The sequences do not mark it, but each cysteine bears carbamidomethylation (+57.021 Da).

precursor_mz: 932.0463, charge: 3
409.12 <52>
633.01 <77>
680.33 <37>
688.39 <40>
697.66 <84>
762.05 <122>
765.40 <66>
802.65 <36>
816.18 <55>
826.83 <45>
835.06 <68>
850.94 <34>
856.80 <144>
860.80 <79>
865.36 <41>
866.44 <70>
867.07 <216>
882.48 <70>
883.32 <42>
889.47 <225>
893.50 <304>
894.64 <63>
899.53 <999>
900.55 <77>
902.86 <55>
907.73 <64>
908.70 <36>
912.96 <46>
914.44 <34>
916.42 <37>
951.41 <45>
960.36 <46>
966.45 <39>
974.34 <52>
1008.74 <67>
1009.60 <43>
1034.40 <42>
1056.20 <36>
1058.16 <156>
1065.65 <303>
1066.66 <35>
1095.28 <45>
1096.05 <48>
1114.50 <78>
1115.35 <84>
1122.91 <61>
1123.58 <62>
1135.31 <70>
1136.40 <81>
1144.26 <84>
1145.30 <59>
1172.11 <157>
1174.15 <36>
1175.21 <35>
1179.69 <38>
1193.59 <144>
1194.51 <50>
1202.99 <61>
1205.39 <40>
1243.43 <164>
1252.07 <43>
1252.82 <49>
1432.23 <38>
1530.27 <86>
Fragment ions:
- y3 +VYK, 409.12
- y7, 765.40
- y10 +GNE, 1065.65
- y11 +A, 1136.40
- y12(2+) +K, 633.01
- y13(2+) +E, 697.66
- y14(2+) +E, 762.05
- y17(2+) +S(ph)EE, 974.34
- y18(2+) +S(ph), 1058.16
- y19(2+) +L, 1114.50
- y20(2+) +D, 1172.11
- y21(2+) +C, 1252.07
- y22(3+) +Y, 889.47
- b6, 680.33
- b12, 1530.27
- b14(2+) +KA, 865.36
- b15(2+) +G, 893.50
- b21(2+), 1193.59
- y20-H3PO4(2+), 1122.91
- y21-H3PO4(2+), 1202.99
- b14-H3PO4(2+), 816.18
- b17-H3PO4(2+), 966.45
- b19(2+) or a9, 1115.35
- b20(2+) or b21-H3PO4(2+), 1144.26
- prec-H3PO4(3+), 899.53
Suggested sequence: GAYCDLS(ph)S(ph)EEEEKAGNESLGVVYK [very strong, 99%]
PTMs: phosphorylation on S7 and phosphorylation on S8
Error: +1.5 ppm
Backbone bonds with an ion: 14 of 23
Protein: RING finger protein 113A (Rnf113a2, Q9D7A3)
Organism: Mus musculus
Precursor neutral mass: 2793.117 Da
Residues the ladder does not order: G1-A2, S8-E10, N16-E17, S18-V21, V22-K24

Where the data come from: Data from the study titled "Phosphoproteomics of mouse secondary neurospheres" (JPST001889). This sample is of Mus musculus origin. Sample conditions: material: secondary neurospheres (neural stem cells). The proteins had been digested by trypsin. Instrument used: LTQ Orbitrap. MS2 resolution: low (0.5 m/z tolerance).